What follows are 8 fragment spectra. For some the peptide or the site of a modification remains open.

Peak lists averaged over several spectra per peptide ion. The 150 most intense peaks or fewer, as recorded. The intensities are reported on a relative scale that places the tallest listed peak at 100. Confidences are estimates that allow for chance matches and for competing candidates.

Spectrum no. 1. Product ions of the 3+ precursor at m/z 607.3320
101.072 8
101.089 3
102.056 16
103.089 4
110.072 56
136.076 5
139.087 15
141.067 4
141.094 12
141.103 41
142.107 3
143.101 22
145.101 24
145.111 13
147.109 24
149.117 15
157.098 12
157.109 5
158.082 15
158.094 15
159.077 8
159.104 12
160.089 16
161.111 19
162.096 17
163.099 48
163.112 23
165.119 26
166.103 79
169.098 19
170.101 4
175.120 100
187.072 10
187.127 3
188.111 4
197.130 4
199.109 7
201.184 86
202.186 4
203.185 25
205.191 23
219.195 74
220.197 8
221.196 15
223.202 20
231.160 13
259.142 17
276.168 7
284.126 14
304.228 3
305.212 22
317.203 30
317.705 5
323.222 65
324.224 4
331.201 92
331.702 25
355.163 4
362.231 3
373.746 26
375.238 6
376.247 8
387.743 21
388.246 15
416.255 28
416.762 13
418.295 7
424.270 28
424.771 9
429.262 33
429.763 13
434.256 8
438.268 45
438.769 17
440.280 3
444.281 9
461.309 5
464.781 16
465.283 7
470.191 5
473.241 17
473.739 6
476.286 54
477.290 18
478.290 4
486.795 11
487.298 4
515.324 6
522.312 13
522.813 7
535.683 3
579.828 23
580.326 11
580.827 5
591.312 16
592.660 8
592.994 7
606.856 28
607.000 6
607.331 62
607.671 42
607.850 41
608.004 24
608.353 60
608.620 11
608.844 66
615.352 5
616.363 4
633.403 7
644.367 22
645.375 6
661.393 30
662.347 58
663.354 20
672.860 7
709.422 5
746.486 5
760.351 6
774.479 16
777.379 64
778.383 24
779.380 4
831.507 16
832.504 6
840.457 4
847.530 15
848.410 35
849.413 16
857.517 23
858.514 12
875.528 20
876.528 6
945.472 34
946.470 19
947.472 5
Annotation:
175.120: y1 +R
276.168: y2 +T
375.238: y3 +V
476.286: y4 +T
591.312: y5 +D
662.347: y6 +A
777.379: y7 +N(deam)
848.410: y8 +A
945.472: y9 +P
473.241: y9++
461.309: b1 +(itraq8)-R
231.160: b1++
661.393: b3 +AE
331.201: b3++
774.479: b4 +I
387.743: b4++
875.528: b5 +T
438.268: b5++
486.795: b6++ +P
522.312: b7++ +A
579.828: b8++ +N(deam)
615.352: b9++ +A
672.860: b10++ +D
157.109: y1-H2O
158.094: y1-NH3
259.142: y2-NH3
760.351: y7-NH3
515.324: b2-NH3
644.367: b3-NH3
857.517: b5-H2O
429.262: b5-H2O++
633.403: a3
746.486: a4
847.530: a5
607.331: precursor+++
141.103: internal PA-CO
159.077: internal AN(deam)-CO
169.098: internal PA
187.072: internal AN(deam)
199.109: internal TP
284.126: internal PAN(deam)
355.163: internal PAN(deam)A
470.191: internal PAN(deam)AD
102.056: imm E
305.212: whole tag
142.107: internal PA-CO isotope
170.101: internal PA isotope
331.702: b3++ isotope
388.246: b4++ isotope
429.763: b5-H2O++ isotope
438.769: b5++ isotope
473.739: y9++ isotope
477.290: y4 isotope
478.290: y4 2nd isotope
487.298: b6++ isotope
522.813: b7++ isotope
580.326: b8++ isotope
580.827: b8++ 2nd isotope
607.671: precursor+++ isotope
608.004: precursor+++ 2nd isotope
645.375: b3-NH3 isotope
663.354: y6 isotope
778.383: y7 isotope
779.380: y7 2nd isotope
849.413: y8 isotope
858.514: b5-H2O isotope
876.528: b5 isotope
946.470: y9 isotope
947.472: y9 2nd isotope
Plausible peptides:
1. (itraq8)-RAEITPAN(deam)ADTVTR, 0.99
Mods: an iTRAQ 8-plex tag on the N-terminus and deamidation on N8; Theoretical neutral mass: 1818.9742 Da; Protein match: 2,3,4,5-tetrahydropyridine-2,6-dicarboxylate N-succinyltransferase (dapD, P0A9D8); Protein positions: 15-28; Stretches of unproven order: A2-E3

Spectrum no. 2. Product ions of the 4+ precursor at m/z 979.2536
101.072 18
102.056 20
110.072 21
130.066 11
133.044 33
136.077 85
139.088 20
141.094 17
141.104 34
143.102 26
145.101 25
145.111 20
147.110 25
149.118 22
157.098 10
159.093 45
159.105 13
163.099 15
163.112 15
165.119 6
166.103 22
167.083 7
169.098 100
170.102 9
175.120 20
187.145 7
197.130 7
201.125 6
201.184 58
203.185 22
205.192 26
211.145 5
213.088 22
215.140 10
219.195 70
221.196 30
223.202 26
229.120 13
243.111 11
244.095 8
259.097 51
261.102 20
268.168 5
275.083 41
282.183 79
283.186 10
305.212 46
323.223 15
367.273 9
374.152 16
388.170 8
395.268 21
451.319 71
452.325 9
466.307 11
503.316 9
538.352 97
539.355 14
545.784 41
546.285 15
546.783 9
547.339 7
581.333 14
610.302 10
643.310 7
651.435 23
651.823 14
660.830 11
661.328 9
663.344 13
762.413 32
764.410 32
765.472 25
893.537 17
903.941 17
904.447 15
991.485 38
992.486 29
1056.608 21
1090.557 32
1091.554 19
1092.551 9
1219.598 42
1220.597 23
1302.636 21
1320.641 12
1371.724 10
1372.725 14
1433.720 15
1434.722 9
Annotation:
451.319: y1 +K(itraq8)
538.352: y2 +S
651.435: y3 +I
765.472: y4 +N
893.537: y5 +Q
1056.608: y6 +Y
1371.724: y8 +EW
764.410: y10++ +GV
503.316: b2 +(itraq8)-PT
663.344: b3 +C(cam)
762.413: b4 +V
991.485: b6 +NN(deam)
1090.557: b7 +V
1219.598: b8 +E
1320.641: b9 +T
1433.720: b10 +L
1302.636: b9-H2O
244.095: internal AN(deam)G
268.168: internal VPA
282.183: internal PAI
374.152: internal C(cam)VN
388.170: internal LC(cam)N
395.268: internal PAIL
466.307: internal PAILA
581.333: internal PAILAN(deam)
101.072: imm Q
102.056: imm E
133.044: imm C(cam)
136.077: imm Y
159.093: imm W
305.212: whole tag
283.186: internal PAI isotope
452.325: y1 isotope
539.355: y2 isotope
992.486: b6 isotope
1091.554: b7 isotope
1092.551: b7 2nd isotope
1220.597: b8 isotope
1372.725: y8 isotope
1434.722: b10 isotope
Plausible peptides:
1. (itraq8)-PTC(cam)VNN(deam)VETLC(cam)NVPAILAN(deam)GVEWYQNISK(itraq8), 0.55
2. (itraq8)-PTC(cam)VN(deam)NVETLC(cam)NVPAILAN(deam)GVEWYQNISK(itraq8), 0.40
Protein match: NADH-quinone oxidoreductase subunit F (nuoF, P31979); Protein positions: 213-241

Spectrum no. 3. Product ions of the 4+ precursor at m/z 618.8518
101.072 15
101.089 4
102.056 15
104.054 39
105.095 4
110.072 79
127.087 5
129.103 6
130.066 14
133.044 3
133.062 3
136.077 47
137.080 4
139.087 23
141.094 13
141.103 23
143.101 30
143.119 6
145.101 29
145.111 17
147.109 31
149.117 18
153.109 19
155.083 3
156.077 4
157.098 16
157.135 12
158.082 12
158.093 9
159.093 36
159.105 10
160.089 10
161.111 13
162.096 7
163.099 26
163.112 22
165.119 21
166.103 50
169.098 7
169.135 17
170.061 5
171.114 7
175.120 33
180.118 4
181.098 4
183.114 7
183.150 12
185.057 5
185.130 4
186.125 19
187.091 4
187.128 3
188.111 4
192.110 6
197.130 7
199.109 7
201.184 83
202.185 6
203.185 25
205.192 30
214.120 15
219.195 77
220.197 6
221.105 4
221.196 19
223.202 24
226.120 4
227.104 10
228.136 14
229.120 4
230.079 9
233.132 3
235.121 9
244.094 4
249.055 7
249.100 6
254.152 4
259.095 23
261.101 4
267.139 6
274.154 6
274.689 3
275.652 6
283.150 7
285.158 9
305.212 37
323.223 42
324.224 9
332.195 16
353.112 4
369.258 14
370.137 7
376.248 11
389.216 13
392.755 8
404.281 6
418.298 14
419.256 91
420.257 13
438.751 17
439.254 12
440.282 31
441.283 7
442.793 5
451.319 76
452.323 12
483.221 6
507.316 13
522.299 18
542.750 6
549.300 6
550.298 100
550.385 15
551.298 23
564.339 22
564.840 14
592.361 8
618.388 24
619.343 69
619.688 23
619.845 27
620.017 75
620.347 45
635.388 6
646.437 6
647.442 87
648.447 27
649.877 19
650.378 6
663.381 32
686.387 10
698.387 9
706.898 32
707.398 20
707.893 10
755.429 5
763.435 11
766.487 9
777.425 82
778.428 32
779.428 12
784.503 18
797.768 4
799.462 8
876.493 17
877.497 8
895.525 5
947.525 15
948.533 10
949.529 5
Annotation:
451.319: y1 +K(itraq8)
550.385: y2 +V
647.442: y3 +P
784.503: y4 +H
392.755: y4++
592.361: y8++
649.877: y9++ +N(deam)
706.898: y10++ +N
763.435: y11++ +L
419.256: b1 +(itraq8)-N
550.298: b2 +M
663.381: b3 +I
777.425: b4 +N
876.493: b5 +V
947.525: b6 +A
766.487: y4-H2O
895.525: y5-NH3
698.387: y10-NH3++
522.299: a2
635.388: a3
285.158: internal NVA
101.072: imm Q
104.054: imm M
110.072: imm H
305.212: whole tag
420.257: b1 isotope
452.323: y1 isotope
551.298: b2 isotope
648.447: y3 isotope
650.378: y9++ isotope
707.398: y10++ isotope
707.893: y10++ 2nd isotope
778.428: b4 isotope
779.428: b4 2nd isotope
877.497: b5 isotope
948.533: b6 isotope
949.529: b6 2nd isotope
Plausible peptides:
1. (itraq8)-NMINVALNN(deam)GTLQHPVK(itraq8), 0.95
Mods: an iTRAQ 8-plex tag on the N-terminus, deamidation on N9 and an iTRAQ 8-plex tag on K17; Theoretical neutral mass: 2471.3780 Da; Protein match: Small ribosomal subunit protein uS5 (rpsE, P0A7W1); Protein positions: 70-86; Stretches of unproven order: G10-Q13

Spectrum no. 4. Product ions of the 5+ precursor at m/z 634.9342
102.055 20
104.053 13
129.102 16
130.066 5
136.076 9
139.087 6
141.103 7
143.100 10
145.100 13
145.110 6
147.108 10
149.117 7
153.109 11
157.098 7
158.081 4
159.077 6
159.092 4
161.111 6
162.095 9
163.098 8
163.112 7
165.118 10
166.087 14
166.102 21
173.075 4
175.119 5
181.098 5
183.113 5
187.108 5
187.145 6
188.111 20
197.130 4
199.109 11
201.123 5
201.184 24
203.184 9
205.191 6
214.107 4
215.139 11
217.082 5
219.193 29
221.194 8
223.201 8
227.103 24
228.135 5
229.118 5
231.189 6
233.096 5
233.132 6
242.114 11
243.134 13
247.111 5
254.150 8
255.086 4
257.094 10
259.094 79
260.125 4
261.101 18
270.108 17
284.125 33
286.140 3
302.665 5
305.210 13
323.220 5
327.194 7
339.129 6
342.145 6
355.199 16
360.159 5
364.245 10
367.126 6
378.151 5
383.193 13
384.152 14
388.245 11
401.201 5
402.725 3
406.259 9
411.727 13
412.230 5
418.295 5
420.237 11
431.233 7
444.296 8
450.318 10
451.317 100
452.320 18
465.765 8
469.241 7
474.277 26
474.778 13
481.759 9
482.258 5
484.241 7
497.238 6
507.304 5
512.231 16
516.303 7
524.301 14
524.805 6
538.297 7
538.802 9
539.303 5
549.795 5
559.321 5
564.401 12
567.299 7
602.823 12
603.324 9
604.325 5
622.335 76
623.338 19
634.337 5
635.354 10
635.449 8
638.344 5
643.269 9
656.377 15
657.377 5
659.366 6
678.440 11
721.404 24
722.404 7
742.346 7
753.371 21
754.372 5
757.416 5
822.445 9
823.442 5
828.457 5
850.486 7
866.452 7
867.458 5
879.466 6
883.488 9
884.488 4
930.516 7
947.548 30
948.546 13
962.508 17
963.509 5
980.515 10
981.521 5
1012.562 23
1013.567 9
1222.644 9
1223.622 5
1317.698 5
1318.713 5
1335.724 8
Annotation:
451.317: y1 +K(itraq8)
564.401: y2 +I
678.440: y3 +N
850.486: y5 +GD
947.548: y6 +P
474.277: y6++
406.259: b1 +(itraq8)-T
507.304: b2 +T
622.335: b3 +D
721.404: b4 +V
822.445: b5 +T
879.466: b6 +G
980.515: b7 +T
1222.644: b9 +IE
1335.724: b10 +L
930.516: y6-NH3
465.765: y6-NH3++
962.508: b7-H2O
1317.698: b10-H2O
242.114: internal TGT-H2O
260.125: internal TGT
270.108: internal PGD
284.125: internal PEG
286.140: internal EGV
342.145: internal VEM-H2O
360.159: internal VEM
378.151: internal MVM(ox)
383.193: internal PEGV
384.152: internal PGDN
401.201: internal GTIE
497.238: internal PGDNI
512.231: internal PEGVE
643.269: internal PEGVEM
102.055: imm E
104.053: imm M
305.210: whole tag
452.320: y1 isotope
474.778: y6++ isotope
623.338: b3 isotope
722.404: b4 isotope
823.442: b5 isotope
948.546: y6 isotope
963.509: b7-H2O isotope
981.521: b7 isotope
1318.713: b10-H2O isotope
Plausible peptides:
1. (itraq8)-TTDVTGTIELPEGVEMVM(ox)PGDNIK(itraq8), 0.50
2. (itraq8)-TTDVTGTIELPEGVEM(ox)VMPGDNIK(itraq8), 0.50

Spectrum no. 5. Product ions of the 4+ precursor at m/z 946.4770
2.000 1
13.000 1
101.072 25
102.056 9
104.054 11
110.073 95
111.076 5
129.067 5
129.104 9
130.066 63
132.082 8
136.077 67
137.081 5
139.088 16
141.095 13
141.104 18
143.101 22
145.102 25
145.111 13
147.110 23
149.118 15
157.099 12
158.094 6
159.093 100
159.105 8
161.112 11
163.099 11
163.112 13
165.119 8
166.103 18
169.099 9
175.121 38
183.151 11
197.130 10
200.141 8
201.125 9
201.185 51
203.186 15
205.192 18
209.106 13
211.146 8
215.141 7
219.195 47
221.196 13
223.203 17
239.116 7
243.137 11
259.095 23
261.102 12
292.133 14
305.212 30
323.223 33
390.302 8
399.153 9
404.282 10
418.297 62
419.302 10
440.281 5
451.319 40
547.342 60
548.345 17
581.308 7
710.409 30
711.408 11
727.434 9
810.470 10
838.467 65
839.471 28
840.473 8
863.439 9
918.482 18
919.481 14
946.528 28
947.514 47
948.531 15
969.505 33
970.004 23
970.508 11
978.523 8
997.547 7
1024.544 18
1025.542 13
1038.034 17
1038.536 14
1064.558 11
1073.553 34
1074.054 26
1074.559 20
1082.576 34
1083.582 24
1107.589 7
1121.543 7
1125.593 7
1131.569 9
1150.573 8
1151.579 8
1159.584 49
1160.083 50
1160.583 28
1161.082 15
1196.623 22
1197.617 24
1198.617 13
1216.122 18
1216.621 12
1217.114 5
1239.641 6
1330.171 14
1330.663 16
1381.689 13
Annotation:
175.121: y1 +R
581.308: y5
1082.576: y10
1196.623: y11 +N
918.482: y17++
418.297: b1 +(itraq8)-L
547.342: b2 +E
710.409: b3 +Y
838.467: b4 +Q
1024.544: b5 +W
1125.593: b6 +T
1239.641: b7 +N
158.094: y1-NH3
1064.558: y10-H2O
1150.573: y22-NH3++
1107.589: b6-H2O
390.302: a1
810.470: a4
101.072: imm Q
102.056: imm E
104.054: imm M
110.073: imm H
136.077: imm Y
159.093: imm W
305.212: whole tag
111.076: imm H isotope
137.081: imm Y isotope
419.302: b1 isotope
548.345: b2 isotope
711.408: b3 isotope
839.471: b4 isotope
840.473: b4 2nd isotope
1025.542: b5 isotope
1083.582: y10 isotope
1197.617: y11 isotope
1198.617: y11 2nd isotope
Plausible peptides:
1. (itraq8)-LEYQWTNNIGDAHTIGTRPDNGMLSLGVSYR, 0.90
Mods: an iTRAQ 8-plex tag on the N-terminus; Theoretical neutral mass: 3781.8789 Da; Protein match: Outer membrane protein A (ompA, P0A910); Protein positions: 160-190; Stretches of unproven order: N8-T14, I15-D20, G22-L26, G27-Y30

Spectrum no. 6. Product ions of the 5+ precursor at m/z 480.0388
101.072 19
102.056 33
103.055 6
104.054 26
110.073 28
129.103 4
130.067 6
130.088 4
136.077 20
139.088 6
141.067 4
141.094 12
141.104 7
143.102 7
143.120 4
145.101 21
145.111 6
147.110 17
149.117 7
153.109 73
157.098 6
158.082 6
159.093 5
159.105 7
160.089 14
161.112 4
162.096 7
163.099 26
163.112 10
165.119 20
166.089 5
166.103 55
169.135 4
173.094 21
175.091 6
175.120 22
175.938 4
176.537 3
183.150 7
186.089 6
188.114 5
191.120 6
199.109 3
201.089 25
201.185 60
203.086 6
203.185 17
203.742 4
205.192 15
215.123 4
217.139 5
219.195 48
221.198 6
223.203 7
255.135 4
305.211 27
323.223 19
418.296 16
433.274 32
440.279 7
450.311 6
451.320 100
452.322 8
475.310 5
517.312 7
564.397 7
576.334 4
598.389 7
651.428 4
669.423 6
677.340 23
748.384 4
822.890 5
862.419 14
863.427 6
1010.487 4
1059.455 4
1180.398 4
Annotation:
451.320: y1 +K(itraq8)
598.389: y2 +F
669.423: y3 +A
433.274: b1 +(itraq8)-Q
677.340: b3 +ED
748.384: b4 +A
862.419: b5 +N
101.072: imm Q
102.056: imm E
104.054: imm M
305.211: whole tag
452.322: y1 isotope
863.427: b5 isotope
Plausible peptides:
1. (itraq8)-QEDANFSN(deam)NAMAEAFK(itraq8), 0.40
2. (itraq8)-QEDANFSNN(deam)AMAEAFK(itraq8), 0.40
3. (itraq8)-QEDAN(deam)FSNNAMAEAFK(itraq8), 0.10
Protein match: Small ribosomal subunit protein bS1 (rpsA, P0AG67); Protein positions: 537-552

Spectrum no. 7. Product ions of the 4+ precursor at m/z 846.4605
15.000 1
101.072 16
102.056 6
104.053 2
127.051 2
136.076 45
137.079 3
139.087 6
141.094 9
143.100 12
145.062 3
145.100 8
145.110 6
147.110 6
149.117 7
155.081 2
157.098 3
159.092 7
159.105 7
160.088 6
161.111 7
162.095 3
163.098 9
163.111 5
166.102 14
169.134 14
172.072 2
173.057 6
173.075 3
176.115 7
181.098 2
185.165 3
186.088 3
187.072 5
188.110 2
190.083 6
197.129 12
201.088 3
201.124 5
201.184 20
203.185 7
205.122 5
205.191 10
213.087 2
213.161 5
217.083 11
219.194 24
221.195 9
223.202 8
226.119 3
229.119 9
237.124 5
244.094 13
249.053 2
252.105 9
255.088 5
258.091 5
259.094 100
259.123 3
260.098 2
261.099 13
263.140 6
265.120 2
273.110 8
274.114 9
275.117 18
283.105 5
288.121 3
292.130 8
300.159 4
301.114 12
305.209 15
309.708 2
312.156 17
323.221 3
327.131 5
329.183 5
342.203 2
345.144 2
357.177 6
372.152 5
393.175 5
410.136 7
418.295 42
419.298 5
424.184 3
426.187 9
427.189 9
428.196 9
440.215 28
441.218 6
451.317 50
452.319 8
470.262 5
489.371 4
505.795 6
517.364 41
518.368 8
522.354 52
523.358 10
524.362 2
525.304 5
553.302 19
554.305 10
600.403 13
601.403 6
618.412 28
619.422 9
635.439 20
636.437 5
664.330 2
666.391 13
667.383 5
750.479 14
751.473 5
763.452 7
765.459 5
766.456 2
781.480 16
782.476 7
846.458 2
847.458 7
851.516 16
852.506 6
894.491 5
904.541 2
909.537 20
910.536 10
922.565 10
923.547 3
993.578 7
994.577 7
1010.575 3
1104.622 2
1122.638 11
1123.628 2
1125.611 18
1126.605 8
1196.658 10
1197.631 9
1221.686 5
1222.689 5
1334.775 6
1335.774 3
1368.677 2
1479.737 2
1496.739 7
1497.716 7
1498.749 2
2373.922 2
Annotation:
451.317: y1 +K(itraq8)
522.354: y2 +A
635.439: y3 +I
750.479: y4 +D
851.516: y5 +T
922.565: y6 +A
993.578: y7 +A
1122.638: y8 +E
1221.686: y9 +V
1334.775: y10 +L
418.295: b1 +(itraq8)-L
517.364: b2 +V
618.412: b3 +T
781.480: b4 +Y
909.537: b5 +Q
1010.575: b6 +T
1125.611: b7 +D
1196.658: b8 +A
1368.677: b10 +N(deam)G
1496.739: b11 +Q
309.708: y3-NH3++
904.541: y6-H2O
1104.622: y8-H2O
553.302: y8-NH3++
600.403: b3-H2O
763.452: b4-H2O
1479.737: b11-NH3
489.371: a2
846.458: precursor++++
244.094: internal AN(deam)G
288.121: internal TDA
300.159: internal VEA
301.114: internal N(deam)GQ
312.156: internal PVN(deam)
327.131: internal QTD-H2O
342.203: internal LVE
345.144: internal QTD
357.177: internal N(deam)QI
372.152: internal AN(deam)GQ
393.175: internal TYQ
440.215: internal QPVN(deam)
470.262: internal N(deam)QIL
666.391: internal PVN(deam)QIL
101.072: imm Q
102.056: imm E
136.076: imm Y
305.209: whole tag
137.079: imm Y isotope
419.298: b1 isotope
441.218: internal QPVN(deam) isotope
452.319: y1 isotope
518.368: b2 isotope
523.358: y2 isotope
524.362: y2 2nd isotope
601.403: b3-H2O isotope
619.422: b3 isotope
636.437: y3 isotope
667.383: internal PVN(deam)QIL isotope
751.473: y4 isotope
782.476: b4 isotope
852.506: y5 isotope
910.536: b5 isotope
994.577: y7 isotope
1123.628: y8 isotope
1126.605: b7 isotope
1222.689: y9 isotope
1335.774: y10 isotope
Plausible peptides:
1. (itraq8)-LVTYQTDAN(deam)GQPVN(deam)QILVEAATDIAK(itraq8), 0.99
Mods: an iTRAQ 8-plex tag on the N-terminus, deamidation on N9, deamidation on N14 and an iTRAQ 8-plex tag on K26; Theoretical neutral mass: 3381.8129 Da; Protein match: Succinate--CoA ligase [ADP-forming] subunit beta (sucC, P0A836); Protein positions: 81-106; Stretches of unproven order: N9-G10, P12-I16

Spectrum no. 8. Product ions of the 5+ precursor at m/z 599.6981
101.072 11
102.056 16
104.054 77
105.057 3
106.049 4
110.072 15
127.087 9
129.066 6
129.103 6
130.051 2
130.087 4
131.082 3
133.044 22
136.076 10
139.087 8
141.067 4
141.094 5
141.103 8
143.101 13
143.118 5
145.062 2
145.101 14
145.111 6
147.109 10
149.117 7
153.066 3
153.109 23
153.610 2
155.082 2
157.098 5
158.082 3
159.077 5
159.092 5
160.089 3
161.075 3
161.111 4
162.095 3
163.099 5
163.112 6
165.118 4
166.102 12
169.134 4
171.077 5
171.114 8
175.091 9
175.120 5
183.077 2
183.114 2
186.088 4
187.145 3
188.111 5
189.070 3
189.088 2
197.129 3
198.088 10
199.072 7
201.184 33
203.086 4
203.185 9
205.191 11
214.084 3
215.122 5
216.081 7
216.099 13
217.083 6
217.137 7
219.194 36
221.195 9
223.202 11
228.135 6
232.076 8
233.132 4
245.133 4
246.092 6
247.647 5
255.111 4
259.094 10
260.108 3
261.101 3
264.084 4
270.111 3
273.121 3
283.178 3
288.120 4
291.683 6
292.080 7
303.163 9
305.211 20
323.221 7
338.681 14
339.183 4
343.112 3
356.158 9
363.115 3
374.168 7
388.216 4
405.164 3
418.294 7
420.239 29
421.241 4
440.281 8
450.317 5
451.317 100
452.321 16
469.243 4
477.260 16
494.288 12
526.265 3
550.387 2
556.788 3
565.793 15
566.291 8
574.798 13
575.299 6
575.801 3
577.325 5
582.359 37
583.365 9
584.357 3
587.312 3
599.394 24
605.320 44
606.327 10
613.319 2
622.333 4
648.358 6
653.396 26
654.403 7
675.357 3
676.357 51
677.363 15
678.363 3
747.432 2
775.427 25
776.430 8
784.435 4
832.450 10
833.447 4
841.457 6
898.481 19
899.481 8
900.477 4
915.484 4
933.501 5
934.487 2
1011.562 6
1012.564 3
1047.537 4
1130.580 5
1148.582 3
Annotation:
451.317: y1 +K(itraq8)
582.359: y2 +M
291.683: y2++
653.396: y3 +A
784.435: y4 +M
841.457: y5 +G
898.481: y6 +G
1011.562: y7 +L
420.239: b1 +(itraq8)-N(deam)
477.260: b2 +G
605.320: b3 +Q
676.357: b4 +A
775.427: b5 +V
832.450: b6 +G
933.501: b7 +T
1047.537: b8 +N
1148.582: b9 +T
587.312: b3-H2O
915.484: b7-H2O
1130.580: b9-H2O
577.325: a3
648.358: a4
747.432: a5
129.103: internal VG-CO
131.082: internal GT-CO
141.067: internal GT-H2O
143.118: internal AV-CO
145.062: internal GS
157.098: internal VG
159.077: internal GT
161.075: internal GM-CO
171.114: internal AV
175.091: internal MA-CO
186.088: internal GQ
189.070: internal GM
189.088: internal SE-CO
198.088: internal TN-H2O
199.072: internal SE-H2O
203.086: internal MA
216.099: internal TN
217.083: internal SE
217.137: internal ML-CO
228.135: internal AVG
232.076: internal AC(cam)
245.133: internal ML
246.092: internal GGM
255.111: internal GTN-H2O
260.108: internal GMA
264.084: internal C(cam)M-CO
270.111: internal SEA-H2O
273.121: internal GTN
288.120: internal SEA
292.080: internal C(cam)M
363.115: internal AC(cam)M
374.168: internal GTNT
405.164: internal C(cam)ML
101.072: imm Q
102.056: imm E
104.054: imm M
133.044: imm C(cam)
305.211: whole tag
105.057: imm M isotope
421.241: b1 isotope
452.321: y1 isotope
583.365: y2 isotope
606.327: b3 isotope
654.403: y3 isotope
677.363: b4 isotope
678.363: b4 2nd isotope
776.430: b5 isotope
833.447: b6 isotope
899.481: y6 isotope
900.477: y6 2nd isotope
1012.564: y7 isotope
Plausible peptides:
1. (itraq8)-N(deam)GQAVGTNTIGSSEAC(cam)MLGGMAMK(itraq8), 0.99
Mods: an iTRAQ 8-plex tag on the N-terminus, deamidation on N1, carbamidomethylation on C16 and an iTRAQ 8-plex tag on K24; Theoretical neutral mass: 2993.4540 Da; Stretches of unproven order: I10-M17

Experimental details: Derived from Escherichia coli. Method used for fragmentation: HCD.